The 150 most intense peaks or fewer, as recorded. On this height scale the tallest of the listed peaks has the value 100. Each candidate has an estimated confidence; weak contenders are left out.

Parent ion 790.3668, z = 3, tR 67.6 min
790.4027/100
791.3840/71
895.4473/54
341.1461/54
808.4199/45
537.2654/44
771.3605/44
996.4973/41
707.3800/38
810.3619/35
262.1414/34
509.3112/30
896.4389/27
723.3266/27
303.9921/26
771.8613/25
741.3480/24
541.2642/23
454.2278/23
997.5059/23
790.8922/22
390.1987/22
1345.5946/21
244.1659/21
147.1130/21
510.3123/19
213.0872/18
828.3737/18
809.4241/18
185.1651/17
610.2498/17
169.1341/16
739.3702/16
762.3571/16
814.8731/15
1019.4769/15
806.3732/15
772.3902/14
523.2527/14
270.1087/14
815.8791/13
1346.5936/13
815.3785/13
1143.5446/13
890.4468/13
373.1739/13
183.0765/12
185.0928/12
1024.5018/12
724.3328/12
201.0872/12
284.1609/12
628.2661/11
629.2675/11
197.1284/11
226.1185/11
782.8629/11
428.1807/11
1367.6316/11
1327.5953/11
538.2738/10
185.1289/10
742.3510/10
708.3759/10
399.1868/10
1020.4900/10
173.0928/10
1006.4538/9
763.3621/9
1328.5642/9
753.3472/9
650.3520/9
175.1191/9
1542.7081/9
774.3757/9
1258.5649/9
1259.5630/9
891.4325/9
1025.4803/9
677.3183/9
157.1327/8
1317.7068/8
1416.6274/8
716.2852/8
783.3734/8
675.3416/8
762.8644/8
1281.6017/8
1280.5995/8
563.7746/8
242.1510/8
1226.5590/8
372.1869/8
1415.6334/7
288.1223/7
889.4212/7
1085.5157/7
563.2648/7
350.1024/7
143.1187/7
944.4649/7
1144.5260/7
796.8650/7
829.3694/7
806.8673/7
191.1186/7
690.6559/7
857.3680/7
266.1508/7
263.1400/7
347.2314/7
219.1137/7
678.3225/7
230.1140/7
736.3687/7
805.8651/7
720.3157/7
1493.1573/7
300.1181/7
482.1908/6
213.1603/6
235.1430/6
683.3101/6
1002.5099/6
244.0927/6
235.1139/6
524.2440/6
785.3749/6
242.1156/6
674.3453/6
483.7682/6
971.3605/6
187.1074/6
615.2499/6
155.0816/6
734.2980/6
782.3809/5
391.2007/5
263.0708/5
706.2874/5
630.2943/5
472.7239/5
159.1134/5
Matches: {"EASPDQISPVSDM(ox)TSTGLFQDK": "firm, 99%"}
Modified residues: oxidation on M13 | Chemical formula: C99H157N25O40S | Calculated mass: 2368.0740 Da | Precursor error: +1.9 ppm | Explained intensity: 57% | Backbone bonds with an ion: 17 of 21 | Source protein: Microtubule associated protein 1B (MAP1B, A0A3Q1MTY6) | Location: 1430-1451 | Taxon: Bos taurus
Identified fragments: 147.1130 y1, 159.1134 int(VS-CO), 169.1341 int(PV-CO), 173.0928 a2, 183.0765 b2-H2O, 185.0928 int(SP), 187.1074 int(VS), 197.1284 int(PV), 201.0872 b2, 213.0872 int(PD), 242.1510 int(QI), 244.0927 int(DQ), 262.1414 y2, 263.0708 int(DM(ox)), 266.1508 int(SPV-H2O), 270.1087 b3-H2O, 284.1609 int(SPV), 288.1223 b3, 300.1181 int(SPD), 341.1461 int(PDQ), 350.1024 int(SDM(ox)), 372.1869 y3-H2O, 373.1739 y3-NH3, 390.1987 y3, 391.2007 y3 M+1, 399.1868 int(PVSD), 428.1807 int(SPDQ), 454.2278 int(PDQI), 482.1908 b5-H2O, 537.2654 y4, 538.2738 y4 M+1, 541.2642 int(PDQIS), 563.2648 y10-H2O++, 610.2498 b6-H2O, 628.2661 b6, 650.3520 y5, 707.3800 y6, 723.3266 b7-H2O, 724.3328 b7-H2O M+1, 741.3480 b7, 742.3510 b7 M+1, 762.3571 y14-H2O++, 762.8644 y14-H2O++ M+1, 763.3621 y14-H2O++ M+2, 771.3605 y14++, 771.8613 y14++ M+1, 805.8651 y15-H2O++, 806.3732 y15-NH3++, 808.4199 y7, 809.4241 y7 M+1, 810.3619 b8-H2O, 814.8731 y15++, 815.3785 y15++ M+1, 815.8791 y15++ M+2, 828.3737 b8, 895.4473 y8, 996.4973 y9, 997.5059 y9 M+1, 1024.5018 b10, 1143.5446 y10, 1226.5590 b12, 1258.5649 y11, 1259.5630 y11 M+1, 1281.6017 y12-CH4SO, 1327.5953 y12-H2O, 1328.5642 y12-NH3, 1345.5946 y12, 1346.5936 y12 M+1

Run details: The sample was taken from Bos taurus. Sample conditions: material: testes parenchyma. The protease used was trypsin. These are HCD spectra acquired on Q Exactive.